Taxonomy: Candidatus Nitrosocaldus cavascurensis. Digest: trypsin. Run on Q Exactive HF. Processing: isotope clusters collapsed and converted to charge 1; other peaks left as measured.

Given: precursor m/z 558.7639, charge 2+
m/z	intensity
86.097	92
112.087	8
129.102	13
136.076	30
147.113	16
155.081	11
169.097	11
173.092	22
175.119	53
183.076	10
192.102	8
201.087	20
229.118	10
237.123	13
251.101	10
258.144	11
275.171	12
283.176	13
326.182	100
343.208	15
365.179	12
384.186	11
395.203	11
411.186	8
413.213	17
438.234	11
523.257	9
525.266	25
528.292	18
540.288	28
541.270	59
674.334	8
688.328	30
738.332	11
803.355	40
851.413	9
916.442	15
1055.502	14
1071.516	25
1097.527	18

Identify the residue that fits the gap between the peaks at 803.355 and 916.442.
The interval measures 113.087 and matches leucine or isoleucine (L/I), residue mass 113.084.

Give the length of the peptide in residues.
It contains 9 residues.

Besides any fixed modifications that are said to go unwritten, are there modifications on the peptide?
None.

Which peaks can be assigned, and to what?
y1 +K = 147.113; y2 +Q = 275.171; y3 +Y = 438.234; y4 +S = 525.266; y5 +Y = 688.328; y6 +D = 803.355; y7 +L = 916.442; b2 +EA = 201.087; y1-H2O = 129.102; y2-NH3 = 258.144; b2-H2O = 183.076; b4-H2O = 411.186; a2 = 173.092; int LD = 229.118; int YS = 251.101; L/I immonium = 86.097; Y immonium = 136.076

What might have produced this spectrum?
EALDYSYQK
Reliability: 99%

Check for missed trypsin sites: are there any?
Zero missed sites.

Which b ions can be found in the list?
b2.

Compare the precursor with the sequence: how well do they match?
Compared with the calculated m/z (558.7640), the error amounts to -0.2 ppm.